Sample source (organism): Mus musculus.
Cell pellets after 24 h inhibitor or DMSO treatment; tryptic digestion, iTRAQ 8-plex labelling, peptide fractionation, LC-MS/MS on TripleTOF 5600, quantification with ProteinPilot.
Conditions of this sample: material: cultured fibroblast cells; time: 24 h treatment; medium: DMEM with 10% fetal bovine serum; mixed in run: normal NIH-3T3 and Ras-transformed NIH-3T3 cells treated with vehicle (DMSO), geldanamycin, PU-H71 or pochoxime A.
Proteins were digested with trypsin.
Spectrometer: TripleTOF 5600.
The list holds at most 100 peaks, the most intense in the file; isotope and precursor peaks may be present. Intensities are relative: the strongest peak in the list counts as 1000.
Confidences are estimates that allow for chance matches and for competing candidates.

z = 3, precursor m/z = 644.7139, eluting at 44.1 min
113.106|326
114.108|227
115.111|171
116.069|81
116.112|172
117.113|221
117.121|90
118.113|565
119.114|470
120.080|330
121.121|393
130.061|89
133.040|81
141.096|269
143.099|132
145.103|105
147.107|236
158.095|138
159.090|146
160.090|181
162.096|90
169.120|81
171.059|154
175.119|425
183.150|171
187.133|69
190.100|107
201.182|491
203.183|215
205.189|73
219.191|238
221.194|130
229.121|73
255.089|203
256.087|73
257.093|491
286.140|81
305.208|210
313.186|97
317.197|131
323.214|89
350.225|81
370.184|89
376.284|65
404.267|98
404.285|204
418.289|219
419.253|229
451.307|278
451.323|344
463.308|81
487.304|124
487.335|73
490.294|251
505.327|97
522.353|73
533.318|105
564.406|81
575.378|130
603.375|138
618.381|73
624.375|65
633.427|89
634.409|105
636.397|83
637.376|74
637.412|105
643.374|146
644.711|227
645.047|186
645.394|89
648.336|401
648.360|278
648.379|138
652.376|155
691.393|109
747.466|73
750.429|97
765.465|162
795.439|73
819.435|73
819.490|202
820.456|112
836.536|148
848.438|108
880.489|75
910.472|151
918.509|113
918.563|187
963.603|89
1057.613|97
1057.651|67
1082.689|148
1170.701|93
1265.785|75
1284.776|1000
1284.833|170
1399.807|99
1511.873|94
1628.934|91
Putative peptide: [iTRAQ8plex]-VEDPIRVGEIVVFR (almost certain, 99%)
Mods: an iTRAQ 8-plex tag on the N-terminus; Elemental formula: C81[13C]7H146N23[15N]O24; Calculated monoisotopic mass: 1931.1147 Da; Error: +2.7 ppm; Matched intensity: 36%; Bond coverage: 6 of 13; From protein: Signal peptidase complex catalytic subunit SEC11A (Sec11a, Q9R0P6); Taxon: Mus musculus; Observed mass: 1931.120 Da
Peak labels: 1284.776 y(11), 118.113 reporter ion, 119.114 reporter ion, 175.119 y(1), 121.121 reporter ion, 113.106 reporter ion, 648.360 b(3), 114.108 reporter ion, 644.711 prec^3, 117.113 reporter ion, 404.285 b(1), 645.047 prec^3+i, 116.112 reporter ion, 115.111 reporter ion, 652.376 internal PIRVGE, 158.095 y(1)-NH3, 691.393 y(12)-H2O^2, 533.318 b(2), 1399.807 y(12), 505.327 a(2), 1057.613 y(9)-NH3, 1511.873 b(11), 1170.701 b(8), 117.121 reporter ion, 286.140 internal VGE, 376.284 a(1)